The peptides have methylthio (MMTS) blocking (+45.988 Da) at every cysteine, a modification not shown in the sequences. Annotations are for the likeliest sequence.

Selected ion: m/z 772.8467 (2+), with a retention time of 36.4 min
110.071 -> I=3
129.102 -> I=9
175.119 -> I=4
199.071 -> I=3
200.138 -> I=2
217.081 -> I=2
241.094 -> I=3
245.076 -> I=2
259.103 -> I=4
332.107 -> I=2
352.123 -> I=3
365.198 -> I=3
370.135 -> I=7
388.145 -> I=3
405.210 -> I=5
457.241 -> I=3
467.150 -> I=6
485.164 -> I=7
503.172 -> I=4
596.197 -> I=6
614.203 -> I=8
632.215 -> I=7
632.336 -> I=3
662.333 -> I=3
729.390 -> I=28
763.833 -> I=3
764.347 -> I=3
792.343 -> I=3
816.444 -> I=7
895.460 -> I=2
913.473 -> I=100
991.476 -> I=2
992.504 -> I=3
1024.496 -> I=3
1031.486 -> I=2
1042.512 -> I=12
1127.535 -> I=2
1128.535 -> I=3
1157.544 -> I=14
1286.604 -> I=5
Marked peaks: y9 (913.473); y7 (729.390); y11 (1157.544); y10 (1042.512); b7-H2O (614.203); b7 (632.215); b5-H2O (370.135); b6-H2O (485.164); y3 (405.210); b6 (503.172); y1 (175.119); b4 (259.103); y9²⁺ (457.241); precursor-H2O²⁺ (763.833); b4-H2O (241.094); y10-H2O (1024.496); y6 (632.336); b5 (388.145); int. SE-H2O (199.071); int. SED (332.107); int. SE (217.081); y9-H2O (895.460); int. ED (245.076)
Interpretation: GGGSEDEPSPGGLTER (confident, 99%)
Mass error: +2.5 ppm | Intensity explained: 78% | Bonds covered: 8 of 15 | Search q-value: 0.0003 | Neutral mass: 1543.679 Da

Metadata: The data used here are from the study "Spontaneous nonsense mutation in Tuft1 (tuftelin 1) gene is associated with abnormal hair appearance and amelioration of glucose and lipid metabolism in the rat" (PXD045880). Derived from Rattus norvegicus. Experimental condition: strain: BXH6 recombinant inbred; material: liver; genotype: Tuft1 nonsense mutant. The protease here was trypsin. The peptide ions were fragmented by HCD; the mass spectrometer was Orbitrap Exploris 480.